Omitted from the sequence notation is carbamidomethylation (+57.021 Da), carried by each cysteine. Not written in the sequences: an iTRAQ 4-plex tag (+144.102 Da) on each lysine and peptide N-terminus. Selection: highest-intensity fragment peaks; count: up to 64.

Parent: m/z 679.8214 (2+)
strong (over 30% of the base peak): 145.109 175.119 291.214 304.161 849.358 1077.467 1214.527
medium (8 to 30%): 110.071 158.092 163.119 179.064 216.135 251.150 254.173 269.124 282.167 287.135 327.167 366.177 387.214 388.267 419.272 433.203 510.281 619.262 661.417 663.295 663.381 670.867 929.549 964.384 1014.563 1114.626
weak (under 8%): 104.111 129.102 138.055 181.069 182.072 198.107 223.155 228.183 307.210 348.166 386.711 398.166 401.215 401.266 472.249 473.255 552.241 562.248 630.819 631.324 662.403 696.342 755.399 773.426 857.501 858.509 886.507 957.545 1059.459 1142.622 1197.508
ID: HLDGETEEER
ID confidence: 0.99
PTMs: only the fixed ones; Calculated monoisotopic mass: 1357.6232 Da; Precursor mass error: +3.7 ppm; Cleavages seen: 8 of 9; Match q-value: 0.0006; Protein match: Glutathione S-transferase Mu 1 (Gstm1, P10649); Protein positions: 85-94; Species: Mus musculus; Precursor neutral mass: 1357.628 Da; Order not shown by the fragments: G4-E5
Assignments: 175.12: y1; 304.16: y2; 433.20: y3; 562.25: y4; 663.30: y5; 849.36: y7; 964.38: y8; 1077.47: y9; 282.17: b1; 510.28: b3; 696.34: b5; 158.09: y1-NH3; 287.14: y2-NH3; 1059.46: y9-H2O; 254.17: a1; 110.07: imm(H); 145.11: whole tag

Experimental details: The sample analysed here came from Mus musculus. Sample details: material: sperm; itraq mix: Cmtm4 knockout and wild type. Protein digestion was performed with trypsin. The instrument was Q Exactive.